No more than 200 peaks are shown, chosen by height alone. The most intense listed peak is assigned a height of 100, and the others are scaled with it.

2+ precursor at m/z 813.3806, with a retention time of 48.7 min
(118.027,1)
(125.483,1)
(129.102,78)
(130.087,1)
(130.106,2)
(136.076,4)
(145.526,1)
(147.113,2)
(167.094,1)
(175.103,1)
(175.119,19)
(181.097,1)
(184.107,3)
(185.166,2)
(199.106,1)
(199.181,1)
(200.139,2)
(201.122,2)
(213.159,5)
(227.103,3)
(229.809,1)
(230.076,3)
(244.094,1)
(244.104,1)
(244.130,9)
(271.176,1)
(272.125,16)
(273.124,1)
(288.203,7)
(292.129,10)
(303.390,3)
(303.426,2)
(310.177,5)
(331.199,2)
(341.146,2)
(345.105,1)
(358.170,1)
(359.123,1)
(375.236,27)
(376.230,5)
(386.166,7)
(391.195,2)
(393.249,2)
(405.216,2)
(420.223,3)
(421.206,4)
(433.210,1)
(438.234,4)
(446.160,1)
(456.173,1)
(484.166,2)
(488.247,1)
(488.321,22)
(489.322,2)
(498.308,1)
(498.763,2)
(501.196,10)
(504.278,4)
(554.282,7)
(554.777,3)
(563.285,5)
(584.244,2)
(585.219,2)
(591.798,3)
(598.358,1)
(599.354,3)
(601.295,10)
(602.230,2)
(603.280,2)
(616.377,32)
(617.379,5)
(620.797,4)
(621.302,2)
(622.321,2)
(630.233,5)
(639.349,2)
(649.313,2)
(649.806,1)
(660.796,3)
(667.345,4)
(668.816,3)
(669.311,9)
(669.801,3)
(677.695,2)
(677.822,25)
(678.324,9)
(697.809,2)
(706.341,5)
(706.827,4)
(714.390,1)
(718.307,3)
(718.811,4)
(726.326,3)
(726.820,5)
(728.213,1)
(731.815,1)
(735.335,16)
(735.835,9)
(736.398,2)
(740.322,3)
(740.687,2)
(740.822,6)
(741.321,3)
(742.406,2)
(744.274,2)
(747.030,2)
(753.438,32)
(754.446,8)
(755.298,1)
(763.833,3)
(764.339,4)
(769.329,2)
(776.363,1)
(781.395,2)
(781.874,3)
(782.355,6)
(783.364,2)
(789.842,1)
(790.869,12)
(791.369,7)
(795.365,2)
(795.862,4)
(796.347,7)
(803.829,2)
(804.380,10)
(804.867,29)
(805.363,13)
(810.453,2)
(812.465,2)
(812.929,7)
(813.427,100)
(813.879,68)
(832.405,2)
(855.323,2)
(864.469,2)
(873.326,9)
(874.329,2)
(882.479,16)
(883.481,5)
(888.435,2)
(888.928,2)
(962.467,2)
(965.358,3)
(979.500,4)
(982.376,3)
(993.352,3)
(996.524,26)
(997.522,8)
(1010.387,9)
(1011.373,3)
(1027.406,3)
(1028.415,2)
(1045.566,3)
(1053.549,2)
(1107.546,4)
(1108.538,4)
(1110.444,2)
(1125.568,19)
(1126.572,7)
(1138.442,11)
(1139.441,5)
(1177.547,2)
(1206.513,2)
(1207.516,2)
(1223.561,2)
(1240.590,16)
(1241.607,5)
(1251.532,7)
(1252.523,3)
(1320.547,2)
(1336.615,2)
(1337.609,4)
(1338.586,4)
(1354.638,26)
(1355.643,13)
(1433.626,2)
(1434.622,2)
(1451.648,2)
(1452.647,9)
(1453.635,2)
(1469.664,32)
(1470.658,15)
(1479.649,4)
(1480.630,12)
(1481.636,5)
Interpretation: (cam)-VDNDENEHQLSLR (prob. 85%); alternatively none of these (prob. 15%)
PTMs: carbamidomethylation on the N-terminus | Calculated monoisotopic mass: 1624.7441 Da | Cleavages seen: 12 of 12 | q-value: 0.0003 | Species: Homo sapiens | Residues whose order the peaks leave open: none
Fragment ions:
- 129.102: a1
- 130.106: a1 isotope
- 175.119: y1
- 201.122: int LS
- 230.076: int DN
- 244.094: int EN
- 244.130: a2
- 271.176: y2-NH3
- 272.125: b2
- 288.203: y2
- 345.105: int DND
- 358.170: a3
- 359.123: int NDE
- 375.236: y3
- 386.166: b3
- 484.166: b4-NH3
- 488.321: y4
- 489.322: y4 isotope
- 498.763: y8 2+
- 501.196: b4
- 554.282: y9-H2O 2+
- 563.285: y9 2+
- 599.354: y5-NH3
- 616.377: y5
- 617.379: y5 isotope
- 620.797: y10 2+
- 621.302: y10 2+ isotope
- 630.233: b5
- 668.816: y11-H2O 2+
- 669.311: y11-NH3 2+
- 677.822: y11 2+
- 678.324: y11 2+ isotope
- 726.326: b12 2+
- 726.820: y12-NH3 2+
- 735.335: y12 2+
- 735.835: y12 2+ isotope
- 744.274: b6
- 753.438: y6
- 754.446: y6 isotope
- 804.380: precursor-H2O 2+
- 804.867: precursor-NH3 2+
- 805.363: precursor-NH3 2+ isotope
- 855.323: b7-H2O
- 864.469: y7-H2O
- 873.326: b7
- 874.329: b7 isotope
- 882.479: y7
- 883.481: y7 isotope
- 979.500: y8-NH3
- 993.352: b8-NH3
- 996.524: y8
- 997.522: y8 isotope
- 1010.387: b8
- 1107.546: y9-H2O
- 1108.538: y9-NH3
- 1110.444: a9
- 1125.568: y9
- 1126.572: y9 isotope
- 1138.442: b9
- 1139.441: b9 isotope
- 1223.561: y10-NH3
- 1240.590: y10
- 1251.532: b10
- 1320.547: b11-H2O
- 1336.615: y11-H2O
- 1337.609: y11-NH3
- 1354.638: y11
- 1355.643: y11 isotope
- 1433.626: b12-H2O
- 1434.622: b12-NH3
- 1451.648: b12
- 1452.647: y12-NH3
- 1469.664: y12
- 1470.658: y12 isotope

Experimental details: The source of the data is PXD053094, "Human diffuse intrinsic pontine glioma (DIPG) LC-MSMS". In terms of species, the sample is from Homo sapiens. Conditions of this sample: material: anti-Flag immunoprecipitate from whole-cell lysate; extract: Flag affinity pull-down, SDS-PAGE gel bands. Digestion of the proteins employed trypsin. Peptides were fragmented with HCD and the spectra were recorded on Q Exactive HF.